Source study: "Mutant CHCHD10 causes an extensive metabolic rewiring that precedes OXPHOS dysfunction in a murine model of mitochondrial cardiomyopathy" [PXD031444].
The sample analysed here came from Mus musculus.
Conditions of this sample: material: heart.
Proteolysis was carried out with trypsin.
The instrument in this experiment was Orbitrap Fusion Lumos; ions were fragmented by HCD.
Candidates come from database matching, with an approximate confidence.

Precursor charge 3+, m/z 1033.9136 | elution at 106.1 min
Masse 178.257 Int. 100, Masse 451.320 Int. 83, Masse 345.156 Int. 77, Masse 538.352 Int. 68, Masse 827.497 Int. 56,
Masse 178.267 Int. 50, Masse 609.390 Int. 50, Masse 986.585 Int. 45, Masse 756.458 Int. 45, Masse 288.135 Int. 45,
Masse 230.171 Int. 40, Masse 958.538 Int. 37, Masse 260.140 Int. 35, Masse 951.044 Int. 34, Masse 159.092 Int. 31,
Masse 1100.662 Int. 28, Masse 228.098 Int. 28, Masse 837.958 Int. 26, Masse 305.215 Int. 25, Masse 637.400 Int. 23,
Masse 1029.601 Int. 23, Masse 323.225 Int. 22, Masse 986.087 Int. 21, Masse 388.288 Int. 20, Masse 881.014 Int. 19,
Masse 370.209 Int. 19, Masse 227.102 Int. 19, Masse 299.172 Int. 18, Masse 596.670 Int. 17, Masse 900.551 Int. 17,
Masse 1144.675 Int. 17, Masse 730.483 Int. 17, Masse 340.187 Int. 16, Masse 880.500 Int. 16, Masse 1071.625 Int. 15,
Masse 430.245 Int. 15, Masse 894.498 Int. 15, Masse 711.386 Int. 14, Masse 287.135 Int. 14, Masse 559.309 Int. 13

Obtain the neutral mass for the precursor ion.
The neutral mass is 3098.719 Da, from (m/z − 1.00728) × 3.

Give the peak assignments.
451.320 y_1 +K[TMTpro]
538.352 y_2 +S
609.390 y_3 +A
756.458 y_4 +F
827.497 y_5 +A
958.538 y_6 +M
1071.625 y_7 +I
881.014 y_10^2 +K[TMTpro]EQ
986.087 y_12^2 +PL
1029.601 y_13^2 +S
288.135 b_2 +TW
345.156 b_3 +G
260.140 a_2
287.135 int ATN
299.172 int GLQ
370.209 int GLQA
730.483 int SPLK[TMTpro]
900.551 int PLK[TMTpro]EQ
159.092 immonium W
305.215 tag ion
986.585 y_12^2 isotope

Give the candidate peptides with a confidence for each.
1) TWGLQATNAVSPLK[TMTpro]EQIMAFASK[TMTpro]: 0.99

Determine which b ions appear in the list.
b2 and b3.

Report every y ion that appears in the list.
y1, y2, y3, y4, y5, y6, y7, y10, y12 and y13.

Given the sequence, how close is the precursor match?
Theoretical m/z 1033.9101; mass error +3.4 ppm.

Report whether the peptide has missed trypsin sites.
Total missed: 1 (after K14).